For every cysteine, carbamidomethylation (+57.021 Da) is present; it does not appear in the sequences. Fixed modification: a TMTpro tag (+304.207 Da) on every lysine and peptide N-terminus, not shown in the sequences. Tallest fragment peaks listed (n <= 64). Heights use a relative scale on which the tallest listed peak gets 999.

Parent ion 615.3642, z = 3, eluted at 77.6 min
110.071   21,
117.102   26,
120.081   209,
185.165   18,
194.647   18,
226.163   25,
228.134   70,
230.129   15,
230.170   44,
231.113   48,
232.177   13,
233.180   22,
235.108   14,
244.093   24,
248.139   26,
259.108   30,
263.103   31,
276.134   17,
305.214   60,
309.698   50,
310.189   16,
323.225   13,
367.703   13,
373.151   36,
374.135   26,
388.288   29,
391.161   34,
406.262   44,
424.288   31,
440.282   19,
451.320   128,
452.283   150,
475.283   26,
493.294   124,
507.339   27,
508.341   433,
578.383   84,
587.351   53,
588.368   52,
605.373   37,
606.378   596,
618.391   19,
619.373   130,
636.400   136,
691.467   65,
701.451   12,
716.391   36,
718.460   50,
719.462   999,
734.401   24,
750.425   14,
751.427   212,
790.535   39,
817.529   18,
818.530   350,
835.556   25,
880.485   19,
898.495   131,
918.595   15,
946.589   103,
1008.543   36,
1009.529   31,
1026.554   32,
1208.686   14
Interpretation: TSLLVQFDQGK
Match confidence: 99%
Mods: only the fixed ones
Elemental formula: C71[13C]14H140N16[15N]4O24
Calculated monoisotopic mass: 1843.0700 Da
Explained intensity: 84%
Bond coverage: 10 of 10
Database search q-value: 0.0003
Protein: small monomeric GTPase (Rab37, A0A8I6ALE4)
Protein positions: 36-46
Species: Rattus norvegicus
Assignments: 719.462 (b4), 606.378 (b3), 508.341 (y2), 818.530 (b5), 751.427 (y4), 120.081 (Imm-F), 636.400 (y3), 898.495 (y5), 619.373 (y3-NH3), 451.320 (y1), 493.294 (b2), 946.589 (b6), 578.383 (a3), 228.134 (internal VQ), 691.467 (a4), 305.214 (intact tag), 588.368 (b3-H2O), 406.262 (b1), 790.535 (a5), 1008.543 (y6-H2O), 391.161 (internal QFD), 1026.554 (y6), 1009.529 (y6-NH3), 263.103 (internal FD), 475.283 (b2-H2O), 248.139 (internal QF-CO), 226.163 (y1^2+), 734.401 (y4-NH3), 244.093 (internal DQ), 618.391 (y3-H2O), 880.485 (y5-H2O), 276.134 (internal QF), 310.189 (y3-NH3^2+), 918.595 (a6), 1208.686 (b8), 235.108 (internal FD-CO), 367.703 (y4-NH3^2+), 701.451 (b4-H2O)

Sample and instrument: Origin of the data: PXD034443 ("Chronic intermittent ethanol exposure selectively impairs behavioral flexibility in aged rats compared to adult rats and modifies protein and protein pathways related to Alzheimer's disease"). Sample origin: Rattus norvegicus. The sample: material: hippocampus; time: aged (70 weeks old at start); tmt mix: ethanol gavage and water gavage rats; fraction: 13. Proteins were digested with trypsin. Instrument | Q Exactive HF.